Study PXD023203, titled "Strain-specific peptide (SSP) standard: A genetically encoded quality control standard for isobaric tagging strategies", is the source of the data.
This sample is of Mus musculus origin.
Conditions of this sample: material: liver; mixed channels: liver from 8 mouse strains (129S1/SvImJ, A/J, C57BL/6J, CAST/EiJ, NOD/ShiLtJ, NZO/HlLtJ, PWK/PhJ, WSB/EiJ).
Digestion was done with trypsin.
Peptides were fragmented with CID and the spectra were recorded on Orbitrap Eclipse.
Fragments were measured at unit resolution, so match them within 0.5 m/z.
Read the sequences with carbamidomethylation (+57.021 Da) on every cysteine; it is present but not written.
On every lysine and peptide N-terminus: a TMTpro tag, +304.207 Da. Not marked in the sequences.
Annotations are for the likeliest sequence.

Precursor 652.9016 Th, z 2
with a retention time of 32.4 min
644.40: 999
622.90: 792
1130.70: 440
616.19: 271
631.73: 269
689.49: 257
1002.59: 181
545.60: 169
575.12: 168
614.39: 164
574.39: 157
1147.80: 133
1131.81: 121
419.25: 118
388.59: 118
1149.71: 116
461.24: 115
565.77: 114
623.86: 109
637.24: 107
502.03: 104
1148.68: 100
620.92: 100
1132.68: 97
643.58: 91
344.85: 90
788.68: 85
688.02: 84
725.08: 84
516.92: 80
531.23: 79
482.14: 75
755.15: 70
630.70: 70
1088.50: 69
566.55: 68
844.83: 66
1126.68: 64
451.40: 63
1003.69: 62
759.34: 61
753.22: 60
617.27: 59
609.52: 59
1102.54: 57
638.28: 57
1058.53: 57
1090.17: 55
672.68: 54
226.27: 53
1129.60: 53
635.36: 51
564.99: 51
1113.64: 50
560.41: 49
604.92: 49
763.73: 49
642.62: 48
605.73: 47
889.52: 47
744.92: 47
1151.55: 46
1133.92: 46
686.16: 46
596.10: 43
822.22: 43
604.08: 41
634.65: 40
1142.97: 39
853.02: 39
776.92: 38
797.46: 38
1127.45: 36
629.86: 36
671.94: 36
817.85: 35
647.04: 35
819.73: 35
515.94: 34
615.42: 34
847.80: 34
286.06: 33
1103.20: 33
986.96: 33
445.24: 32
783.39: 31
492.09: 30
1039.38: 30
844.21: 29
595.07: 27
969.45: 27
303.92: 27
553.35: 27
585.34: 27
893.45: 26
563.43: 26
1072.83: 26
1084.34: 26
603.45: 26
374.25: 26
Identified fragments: y5 = 616.19, b1 +R = 461.24, b2 +V = 560.41, b3 +E = 689.49, b5 +SL = 889.52, b6 +I = 1002.59, b6 2+ = 502.03, b7 +Q = 1130.70, b4-NH3 = 759.34, b7-NH3 = 1113.64, y5 iso1 = 617.27, b6 iso1 = 1003.69, b7 iso1 = 1131.81
ID: RVESLIQR
Confidence: fairly high, 95%
Chemical formula: C50[13C]7H102N16[15N]2O16 | Theoretical neutral mass: 1303.7897 Da | Bonds covered: 6 of 7 | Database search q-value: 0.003 | Organism: Mus musculus | Residues whose order the peaks leave open: S4-L5